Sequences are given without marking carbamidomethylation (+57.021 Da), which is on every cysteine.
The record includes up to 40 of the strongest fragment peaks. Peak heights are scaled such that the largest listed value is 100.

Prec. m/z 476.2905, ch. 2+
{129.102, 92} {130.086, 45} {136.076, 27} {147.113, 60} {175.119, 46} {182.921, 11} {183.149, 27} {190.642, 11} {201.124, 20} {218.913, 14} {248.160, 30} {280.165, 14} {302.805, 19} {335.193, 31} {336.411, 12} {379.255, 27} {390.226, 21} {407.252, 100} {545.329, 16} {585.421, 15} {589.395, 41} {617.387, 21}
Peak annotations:
407.252  b3
129.102  y1-H2O
147.113  y1
130.086  y1-NH3
589.395  a5
335.193  y3
248.160  y2
379.255  a3
390.226  b3-NH3
617.387  b5
201.124  internal LS
545.329  y5
Peptide: RLHPLSTK 0.99
Modified residues: none
Precursor mass error: +0.3 ppm
Backbone bonds with an ion: 4 of 7
Source protein: RNase adapter protein RapZ (rapZ, Q9ZA87)
Residues: 102-109
Taxon: Proteus mirabilis
Observed mass: 950.566 Da
Residues whose order the peaks leave open: R1-H3, P4-L5

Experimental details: Organisms in this study: Candida albicans and Proteus mirabilis HI4320. Peptides were generated by digestion with trypsin. The instrument was Q Exactive HF.